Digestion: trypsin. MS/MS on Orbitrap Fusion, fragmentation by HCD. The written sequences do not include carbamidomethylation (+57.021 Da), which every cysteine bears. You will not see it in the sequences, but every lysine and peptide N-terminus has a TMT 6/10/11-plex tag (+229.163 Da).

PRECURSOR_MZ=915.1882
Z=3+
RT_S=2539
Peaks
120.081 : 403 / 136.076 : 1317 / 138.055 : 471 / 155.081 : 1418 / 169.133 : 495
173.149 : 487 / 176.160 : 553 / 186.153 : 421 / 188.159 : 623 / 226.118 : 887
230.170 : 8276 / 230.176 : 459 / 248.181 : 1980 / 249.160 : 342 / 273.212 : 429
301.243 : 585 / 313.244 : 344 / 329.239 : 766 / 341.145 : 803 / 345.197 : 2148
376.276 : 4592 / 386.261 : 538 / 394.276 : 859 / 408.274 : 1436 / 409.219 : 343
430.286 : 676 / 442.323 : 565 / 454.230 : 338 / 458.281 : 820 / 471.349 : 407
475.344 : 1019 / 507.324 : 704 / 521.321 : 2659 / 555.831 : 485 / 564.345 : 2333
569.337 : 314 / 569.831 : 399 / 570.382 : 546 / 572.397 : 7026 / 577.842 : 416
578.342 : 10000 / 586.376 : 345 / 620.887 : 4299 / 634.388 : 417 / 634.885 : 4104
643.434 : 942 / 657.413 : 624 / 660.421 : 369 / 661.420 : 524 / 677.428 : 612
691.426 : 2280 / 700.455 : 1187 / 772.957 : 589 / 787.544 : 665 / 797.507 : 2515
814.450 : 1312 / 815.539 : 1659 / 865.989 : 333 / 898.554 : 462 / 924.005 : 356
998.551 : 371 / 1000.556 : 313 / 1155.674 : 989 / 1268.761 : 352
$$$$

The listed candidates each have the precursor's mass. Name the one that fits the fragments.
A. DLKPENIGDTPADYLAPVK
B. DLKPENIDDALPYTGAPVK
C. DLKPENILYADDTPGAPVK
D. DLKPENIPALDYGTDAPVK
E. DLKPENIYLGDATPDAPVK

Selected: C, DLKPENILYADDTPGAPVK. Totals of matched b and y ions: 13 for A, 14 for B, 19 for C, 13 for D and 14 for E.

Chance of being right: 0.99
Labelled peaks: b6++ 578.342, cleaved tag 230.170, y3 572.397, y1 376.276, b7++ 634.885, b5++ 521.321, y6 797.507, b8++ 691.426, b1 345.197, b3 815.539, b3++ 408.274, PG internal 155.081, imm(Y) 136.076, y5 700.455, y2 475.344, b6 1155.674, y4 643.434, PGA internal 226.118, b2 458.281, PEN internal 341.145, a2 430.286, a3 787.544, b9++ 772.957, y7 898.554, LK internal 471.349, b6-NH3++ 569.831, b7 1268.761, PENI internal 454.230, b11++ 865.989, b6-H2O++ 569.337